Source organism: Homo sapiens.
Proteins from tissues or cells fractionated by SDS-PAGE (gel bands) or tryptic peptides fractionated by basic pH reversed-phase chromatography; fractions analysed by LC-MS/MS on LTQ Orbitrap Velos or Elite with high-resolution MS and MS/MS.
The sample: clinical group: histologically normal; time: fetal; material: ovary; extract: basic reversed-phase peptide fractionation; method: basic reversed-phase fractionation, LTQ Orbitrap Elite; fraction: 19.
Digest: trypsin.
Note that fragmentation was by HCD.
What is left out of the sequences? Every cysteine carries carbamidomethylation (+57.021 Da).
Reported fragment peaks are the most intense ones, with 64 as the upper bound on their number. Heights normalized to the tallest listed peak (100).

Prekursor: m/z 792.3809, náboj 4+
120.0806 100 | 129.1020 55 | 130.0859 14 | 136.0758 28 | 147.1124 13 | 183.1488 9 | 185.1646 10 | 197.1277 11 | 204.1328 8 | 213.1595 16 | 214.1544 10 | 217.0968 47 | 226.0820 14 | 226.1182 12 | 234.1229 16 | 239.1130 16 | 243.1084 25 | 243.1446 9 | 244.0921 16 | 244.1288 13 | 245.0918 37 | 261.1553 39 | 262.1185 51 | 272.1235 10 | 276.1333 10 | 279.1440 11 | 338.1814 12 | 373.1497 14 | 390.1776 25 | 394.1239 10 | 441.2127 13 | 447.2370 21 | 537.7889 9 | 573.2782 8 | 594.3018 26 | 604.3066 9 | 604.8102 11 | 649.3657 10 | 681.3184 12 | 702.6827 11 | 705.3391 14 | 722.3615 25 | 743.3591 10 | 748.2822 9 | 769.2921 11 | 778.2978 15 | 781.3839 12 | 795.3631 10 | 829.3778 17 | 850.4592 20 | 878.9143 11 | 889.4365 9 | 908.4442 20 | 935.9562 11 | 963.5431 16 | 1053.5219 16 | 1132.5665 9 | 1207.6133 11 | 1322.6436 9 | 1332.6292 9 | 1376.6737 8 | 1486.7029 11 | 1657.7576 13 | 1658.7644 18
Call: FNQLNEDVTHVIVGDYDDELKQFWNK (0.99)
Theoretical neutral mass: 3165.5043 Da; Explained intensity: 75%; From protein: DNA topoisomerase 2-binding protein 1 (TOPBP1, Q92547); Order not fixed by the main ion series: F1-N2, N5-T9, H10-I12, G14-D15, D18-E19
Interpreted peaks:
imm F: 120.08
y1-18: 129.10
y1-17: 130.09
imm Y: 136.08
y1: 147.11
internal-VI-28: 185.16
internal-VI: 213.16
internal-NE-18: 226.08
a2: 234.12
internal-TH: 239.11
internal-NQ: 243.11
y2-18: 243.14
internal-NE: 244.09
y2-17: 244.13
b2-17: 245.09
y2: 261.16
b2: 262.12
internal-VGD: 272.12
internal-QF: 276.13
internal-VTH: 338.18
b3-17: 373.15
b3: 390.18
internal-DYD: 394.12
y3: 447.24
y8-18^2: 537.79
y4: 594.30
y9^2: 604.31
y9^2 13C: 604.81
y17^3: 702.68
y5-17: 705.34
y5: 722.36
y11^2: 743.36
y13^2: 829.38
y6: 850.46
y14^2: 878.91
y7: 963.54
y17^2: 1053.52
y9: 1207.61
y10: 1322.64
y22^2: 1332.63
y13: 1657.76
y13 13C: 1658.76